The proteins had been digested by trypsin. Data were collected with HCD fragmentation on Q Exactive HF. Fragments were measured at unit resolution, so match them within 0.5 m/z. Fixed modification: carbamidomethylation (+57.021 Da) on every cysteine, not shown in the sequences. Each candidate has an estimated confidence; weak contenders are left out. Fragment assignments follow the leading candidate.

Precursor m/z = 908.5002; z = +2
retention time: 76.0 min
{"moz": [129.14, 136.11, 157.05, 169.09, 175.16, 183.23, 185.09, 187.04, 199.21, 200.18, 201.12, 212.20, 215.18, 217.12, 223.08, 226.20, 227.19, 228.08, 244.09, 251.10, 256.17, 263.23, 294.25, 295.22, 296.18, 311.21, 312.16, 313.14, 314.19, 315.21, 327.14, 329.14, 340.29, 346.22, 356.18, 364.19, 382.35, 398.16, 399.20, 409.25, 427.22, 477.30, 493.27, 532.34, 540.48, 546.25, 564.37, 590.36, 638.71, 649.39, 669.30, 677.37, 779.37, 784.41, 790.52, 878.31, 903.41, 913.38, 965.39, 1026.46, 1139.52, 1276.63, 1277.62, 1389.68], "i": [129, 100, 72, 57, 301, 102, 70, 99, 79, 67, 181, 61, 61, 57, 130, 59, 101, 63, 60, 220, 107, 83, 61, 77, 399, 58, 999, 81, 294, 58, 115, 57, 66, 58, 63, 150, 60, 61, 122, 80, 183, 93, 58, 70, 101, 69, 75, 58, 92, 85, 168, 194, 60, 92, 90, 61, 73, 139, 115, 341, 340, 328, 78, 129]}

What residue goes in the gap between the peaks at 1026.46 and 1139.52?
A residue mass of 113.08, that of leucine or isoleucine (L/I), matches the observed gap of 113.06.

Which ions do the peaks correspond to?
mz,ion
175.16,y1
312.16,y2
669.30,y5
784.41,y6
913.38,y7
1026.46,y8
1139.52,y9
1276.63,y10
1389.68,y11
201.12,b2
314.19,b3
540.48,b5
677.37,b6
790.52,b7
157.05,y1-18
294.25,y2-18
295.22,y2-17
183.23,b2-18
296.18,b3-18
399.20,a4
649.39,a6
427.22,y3 or b4
638.71,y10^2 or b11^2
1277.62,y10+i

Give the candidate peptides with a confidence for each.
ISLLLHLLEDELDHR
Estimated confidence: 99%
Competing matches: nothing close

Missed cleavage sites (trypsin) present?
The peptide contains none.

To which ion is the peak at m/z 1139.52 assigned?
The signal at m/z 1139.52 is annotated y9: the last 9 residues (LLEDELDHR), charge 1+.